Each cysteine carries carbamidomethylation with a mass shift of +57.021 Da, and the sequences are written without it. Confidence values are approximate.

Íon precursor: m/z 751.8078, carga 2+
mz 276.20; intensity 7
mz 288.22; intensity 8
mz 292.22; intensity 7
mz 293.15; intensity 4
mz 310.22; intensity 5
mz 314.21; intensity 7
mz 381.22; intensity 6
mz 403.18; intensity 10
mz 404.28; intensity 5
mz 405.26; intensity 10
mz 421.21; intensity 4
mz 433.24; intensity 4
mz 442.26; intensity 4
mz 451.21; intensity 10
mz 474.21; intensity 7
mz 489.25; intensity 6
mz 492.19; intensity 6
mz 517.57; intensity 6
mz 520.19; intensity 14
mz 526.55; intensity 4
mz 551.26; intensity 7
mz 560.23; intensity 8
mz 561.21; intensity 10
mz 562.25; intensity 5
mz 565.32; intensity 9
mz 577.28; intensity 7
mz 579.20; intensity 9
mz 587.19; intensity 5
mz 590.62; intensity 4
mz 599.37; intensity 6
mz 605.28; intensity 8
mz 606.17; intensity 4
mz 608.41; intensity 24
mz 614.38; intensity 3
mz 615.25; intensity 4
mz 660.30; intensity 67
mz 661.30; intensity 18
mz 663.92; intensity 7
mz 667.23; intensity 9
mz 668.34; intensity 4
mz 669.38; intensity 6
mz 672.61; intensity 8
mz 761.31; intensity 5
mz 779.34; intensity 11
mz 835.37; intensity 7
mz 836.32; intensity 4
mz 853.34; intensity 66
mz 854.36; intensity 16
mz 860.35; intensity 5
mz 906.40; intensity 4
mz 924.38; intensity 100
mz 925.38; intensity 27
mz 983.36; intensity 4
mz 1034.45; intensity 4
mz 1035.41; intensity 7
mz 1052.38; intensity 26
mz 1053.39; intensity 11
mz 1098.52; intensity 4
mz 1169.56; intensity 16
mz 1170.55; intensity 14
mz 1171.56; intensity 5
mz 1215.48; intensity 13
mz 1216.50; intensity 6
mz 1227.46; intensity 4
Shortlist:
1) SAEYQAEGM(+15.99)DETR, 0.99
Chemical formula: C59H91N17O27S; Explained intensity: 59%; Bonds covered: 9 of 12; Measured neutral mass: 1501.601 Da; Order not fixed by the main ion series: S1-E3, T12-R13
Assigned peaks:
mz 276.20; intensity 7; annotation y2
mz 288.22; intensity 8; annotation b3
mz 292.22; intensity 7; annotation unassigned
mz 293.15; intensity 4; annotation unassigned
mz 310.22; intensity 5; annotation unassigned
mz 314.21; intensity 7; annotation unassigned
mz 381.22; intensity 6; annotation unassigned
mz 403.18; intensity 10; annotation unassigned
mz 404.28; intensity 5; annotation unassigned
mz 405.26; intensity 10; annotation y3
mz 421.21; intensity 4; annotation unassigned
mz 433.24; intensity 4; annotation b4-H2O
mz 442.26; intensity 4; annotation unassigned
mz 451.21; intensity 10; annotation b4
mz 474.21; intensity 7; annotation unassigned
mz 489.25; intensity 6; annotation unassigned
mz 492.19; intensity 6; annotation unassigned
mz 517.57; intensity 6; annotation unassigned
mz 520.19; intensity 14; annotation y4
mz 526.55; intensity 4; annotation unassigned
mz 551.26; intensity 7; annotation a5
mz 560.23; intensity 8; annotation unassigned
mz 561.21; intensity 10; annotation b5-H2O
mz 562.25; intensity 5; annotation unassigned
mz 565.32; intensity 9; annotation unassigned
mz 577.28; intensity 7; annotation unassigned
mz 579.20; intensity 9; annotation b5
mz 587.19; intensity 5; annotation unassigned
mz 590.62; intensity 4; annotation unassigned
mz 599.37; intensity 6; annotation unassigned
mz 605.28; intensity 8; annotation unassigned
mz 606.17; intensity 4; annotation unassigned
mz 608.41; intensity 24; annotation y10^2
mz 614.38; intensity 3; annotation unassigned
mz 615.25; intensity 4; annotation unassigned
mz 660.30; intensity 67; annotation unassigned
mz 661.30; intensity 18; annotation unassigned
mz 663.92; intensity 7; annotation unassigned
mz 667.23; intensity 9; annotation y5
mz 668.34; intensity 4; annotation y5 13C
mz 669.38; intensity 6; annotation unassigned
mz 672.61; intensity 8; annotation unassigned
mz 761.31; intensity 5; annotation b7-H2O
mz 779.34; intensity 11; annotation b7
mz 835.37; intensity 7; annotation y7-H2O
mz 836.32; intensity 4; annotation unassigned
mz 853.34; intensity 66; annotation y7
mz 854.36; intensity 16; annotation y7 13C
mz 860.35; intensity 5; annotation unassigned
mz 906.40; intensity 4; annotation y8-H2O
mz 924.38; intensity 100; annotation y8
mz 925.38; intensity 27; annotation y8 13C
mz 983.36; intensity 4; annotation b9
mz 1034.45; intensity 4; annotation y9-H2O
mz 1035.41; intensity 7; annotation y9-NH3
mz 1052.38; intensity 26; annotation y9
mz 1053.39; intensity 11; annotation y9 13C
mz 1098.52; intensity 4; annotation b10
mz 1169.56; intensity 16; annotation unassigned
mz 1170.55; intensity 14; annotation unassigned
mz 1171.56; intensity 5; annotation unassigned
mz 1215.48; intensity 13; annotation y10
mz 1216.50; intensity 6; annotation y10 13C
mz 1227.46; intensity 4; annotation b11

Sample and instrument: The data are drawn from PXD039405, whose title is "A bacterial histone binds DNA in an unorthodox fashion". Sample conditions: organism: Bdellovibrio bacteriovorus; material: cells; extract: sucrose gradient top fraction (soluble cytosolic proteins); method: LTQ Orbitrap Velos, CID, 120 min stepped gradient. Enzymatic digestion was performed using trypsin. The fragmentation method was CID. Fragment m/z values are accurate only to about 0.5.